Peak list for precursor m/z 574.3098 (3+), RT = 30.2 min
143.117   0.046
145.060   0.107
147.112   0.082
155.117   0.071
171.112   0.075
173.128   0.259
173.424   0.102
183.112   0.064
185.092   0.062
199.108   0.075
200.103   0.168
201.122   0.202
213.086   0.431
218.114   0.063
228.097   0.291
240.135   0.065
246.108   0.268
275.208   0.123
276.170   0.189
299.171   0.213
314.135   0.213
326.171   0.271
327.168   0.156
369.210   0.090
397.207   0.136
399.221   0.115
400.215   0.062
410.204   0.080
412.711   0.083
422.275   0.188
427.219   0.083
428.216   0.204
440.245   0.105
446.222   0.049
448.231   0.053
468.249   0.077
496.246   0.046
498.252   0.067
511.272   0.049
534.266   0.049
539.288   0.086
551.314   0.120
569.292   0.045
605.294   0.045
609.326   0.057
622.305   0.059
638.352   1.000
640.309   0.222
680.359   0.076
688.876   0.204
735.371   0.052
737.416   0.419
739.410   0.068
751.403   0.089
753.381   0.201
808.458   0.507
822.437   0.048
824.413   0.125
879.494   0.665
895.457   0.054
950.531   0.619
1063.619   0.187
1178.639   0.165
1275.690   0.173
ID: SGTVTPDIAAAVSEFKK (0.99)
PTMs: none; Theoretical neutral mass: 1719.9043 Da; Bonds covered: 15 of 16; Protein match: Large ribosomal subunit protein uL1 (rplA, Q8RHI3); Position in protein: 143-159
Peak labels:
143.117,int AV-CO
145.060,b(2)
147.112,y(1)
171.112,int AV
173.128,int TV-CO
183.112,int TV-H2O
185.092,int PD-CO
199.108,int TP
201.122,int TV
213.086,int PD
218.114,a(3)
228.097,b(3)-H2O
246.108,b(3)
275.208,y(2)
276.170,int FK
314.135,int TPD
326.171,int PDI
327.168,b(4)-H2O
369.210,y(6)²⁺
397.207,int PDIA
399.221,int TVTP
422.275,y(3)
427.219,int TPDI
428.216,b(5)-H2O
440.245,y(8)²⁺
446.222,b(5)
551.314,y(4)
638.352,y(5)
680.359,y(13)-NH3²⁺
688.876,y(13)²⁺
737.416,y(6)
753.381,b(8)-H2O
808.458,y(7)
824.413,b(9)-H2O
879.494,y(8)
895.457,b(10)-H2O
950.531,y(9)
1063.619,y(10)
1178.639,y(11)
1275.690,y(12)

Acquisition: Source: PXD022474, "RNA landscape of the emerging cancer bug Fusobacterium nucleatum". Source species: Fusobacterium nucleatum subsp. nucleatum ATCC 23726. Recorded for this sample: strain: ATCC 23726. Digestion: trypsin. Fragmentation was carried out by HCD, with Orbitrap Fusion as the instrument.